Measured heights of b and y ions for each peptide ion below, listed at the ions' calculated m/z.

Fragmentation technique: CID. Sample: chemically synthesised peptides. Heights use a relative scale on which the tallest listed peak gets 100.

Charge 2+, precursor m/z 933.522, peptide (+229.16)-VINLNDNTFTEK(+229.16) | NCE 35
898.520   100 b6
968.525   90 y6
1197.595   45 y8
1424.722   45 y10
1537.806   44 y11
556.366   38 b3
329.239   28 b1
376.276   28 y1
442.323   28 b2
669.450   25 b4
606.366   24 y3
854.482   23 y5
1310.679   22 y9
1490.769   22 b11
753.434   20 y4
1083.552   18 y7
783.493   17 b5
505.318   14 y2
1113.610   12 b8
1012.562   11 b7
1260.679   11 b9
1361.726   7 b10

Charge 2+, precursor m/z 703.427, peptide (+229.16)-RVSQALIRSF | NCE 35
577.372   100 b8++
1020.584   67 y9
620.888   61 b9++
499.321   45 b7++
386.271   39 b1
997.636   36 b7
884.552   33 b6
442.779   27 b6++
921.515   24 y8
771.467   15 b5
485.340   12 b2
409.219   9 y3
522.303   9 y4
572.372   9 b3
635.388   9 y5
253.118   6 y2
834.483   6 y7
510.795   3 y9++

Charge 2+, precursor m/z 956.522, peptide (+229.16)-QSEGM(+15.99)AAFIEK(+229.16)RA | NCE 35
603.414   100 y3
911.998   60 b12++
920.435   56 b7
1309.630   38 b10
574.303   35 b3
845.541   33 y5
849.397   24 b6
992.609   21 y6
732.457   19 y4
778.360   16 b5
1338.740   16 y10
1063.646   14 y7
669.874   13 y10++
734.395   13 y11++
833.947   13 b11++
1180.587   13 b9
1134.683   11 y8
358.229   10 b1
631.325   10 b4
445.261   8 b2
567.845   8 y8++
641.363   8 y9++
1067.503   8 b8
532.327   6 y7++
1554.815   6 y12
1666.887   5 b11
1281.719   3 y9
496.808   2 y6++
1467.783   2 y11